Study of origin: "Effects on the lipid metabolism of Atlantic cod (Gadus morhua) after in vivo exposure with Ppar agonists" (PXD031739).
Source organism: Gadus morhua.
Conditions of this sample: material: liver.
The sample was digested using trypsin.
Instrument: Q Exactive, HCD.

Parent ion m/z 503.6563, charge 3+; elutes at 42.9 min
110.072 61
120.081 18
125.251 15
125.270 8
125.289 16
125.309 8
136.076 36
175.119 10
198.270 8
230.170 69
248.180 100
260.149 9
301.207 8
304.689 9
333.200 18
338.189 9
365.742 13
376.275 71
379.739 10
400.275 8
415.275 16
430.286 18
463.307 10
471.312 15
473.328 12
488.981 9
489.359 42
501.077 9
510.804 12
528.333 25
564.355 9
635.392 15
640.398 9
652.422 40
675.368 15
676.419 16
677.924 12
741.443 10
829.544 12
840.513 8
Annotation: imm. Y at 136.076 | intact tag at 230.170 | y1 at 376.275 | b5^2 at 379.739 | y2 at 489.359 | b7^2 at 510.804 | y3-NH3 at 635.392 | b4-NH3 at 640.398 | y3 at 652.422 | b5-NH3 at 741.443 | b6-NH3 at 840.513
Proposed sequence: [+229.1629]-RLGTTVYLK[+229.1629]
Estimated confidence: 99%
PTMs: a TMT 6/10/11-plex tag on the N-terminus and a TMT 6/10/11-plex tag on K9
Calculated mass: 1507.9492 Da
Precursor error: -1.4 ppm
Matched intensity: 39%
Backbone bonds with an ion: 4 of 8
Neutral mass: 1507.947 Da